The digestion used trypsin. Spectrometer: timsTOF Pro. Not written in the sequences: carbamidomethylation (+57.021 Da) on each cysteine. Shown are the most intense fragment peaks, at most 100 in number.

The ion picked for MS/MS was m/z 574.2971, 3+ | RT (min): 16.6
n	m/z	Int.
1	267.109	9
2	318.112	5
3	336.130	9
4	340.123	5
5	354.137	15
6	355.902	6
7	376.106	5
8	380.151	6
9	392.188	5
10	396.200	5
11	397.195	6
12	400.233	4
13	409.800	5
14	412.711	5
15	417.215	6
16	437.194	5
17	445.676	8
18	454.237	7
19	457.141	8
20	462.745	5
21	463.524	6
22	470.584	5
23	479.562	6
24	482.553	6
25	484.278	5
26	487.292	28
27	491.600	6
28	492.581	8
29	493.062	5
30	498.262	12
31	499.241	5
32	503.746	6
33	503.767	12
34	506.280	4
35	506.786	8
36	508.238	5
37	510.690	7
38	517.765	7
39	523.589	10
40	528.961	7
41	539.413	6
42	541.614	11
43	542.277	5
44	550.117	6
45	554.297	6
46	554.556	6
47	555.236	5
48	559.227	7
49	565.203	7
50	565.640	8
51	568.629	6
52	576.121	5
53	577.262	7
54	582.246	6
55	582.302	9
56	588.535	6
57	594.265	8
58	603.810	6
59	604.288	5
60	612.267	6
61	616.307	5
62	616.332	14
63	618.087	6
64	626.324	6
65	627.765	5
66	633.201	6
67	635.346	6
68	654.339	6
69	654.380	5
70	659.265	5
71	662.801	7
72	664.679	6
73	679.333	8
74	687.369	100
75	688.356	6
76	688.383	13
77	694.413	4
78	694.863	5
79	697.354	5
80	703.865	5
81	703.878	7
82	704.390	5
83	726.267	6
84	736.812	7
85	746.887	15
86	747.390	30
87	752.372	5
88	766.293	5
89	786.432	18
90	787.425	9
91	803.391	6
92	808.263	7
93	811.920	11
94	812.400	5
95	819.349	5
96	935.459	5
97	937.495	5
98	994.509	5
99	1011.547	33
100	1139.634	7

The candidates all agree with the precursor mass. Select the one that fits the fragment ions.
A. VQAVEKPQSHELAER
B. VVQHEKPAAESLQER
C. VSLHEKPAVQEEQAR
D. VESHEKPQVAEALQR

Candidate D. Matched b and y ions per candidate: 1 for A, 0 for B, 0 for C and 11 for D.

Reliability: 99%
Ions assigned:
int(ESH): 354.137
y4: 487.292
y13^3: 498.262
y9^2: 506.280
b9^2: 517.765
precursor-17^3: 568.629
b5: 582.246
y5: 616.332
y11-17^2: 626.324
y6: 687.369
y12-17^2: 694.863
y13^2: 746.887
y7: 786.432
b8: 935.459
y9-17: 994.509
y9: 1011.547
y10: 1139.634